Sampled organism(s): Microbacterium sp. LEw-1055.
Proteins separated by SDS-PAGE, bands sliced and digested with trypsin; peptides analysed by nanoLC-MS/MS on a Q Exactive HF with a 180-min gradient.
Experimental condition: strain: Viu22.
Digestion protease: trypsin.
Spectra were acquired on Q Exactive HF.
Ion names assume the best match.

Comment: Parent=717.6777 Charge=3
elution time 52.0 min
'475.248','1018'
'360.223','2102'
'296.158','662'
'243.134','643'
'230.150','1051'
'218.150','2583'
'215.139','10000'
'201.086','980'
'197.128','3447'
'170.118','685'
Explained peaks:
218.150,y2 +AK
360.223,y4 +AA
475.248,y5 +D
Call: VDAFISTIQNGSQDEADAAAK 60% or something unlisted 40%
Observed mass: 2150.011 Da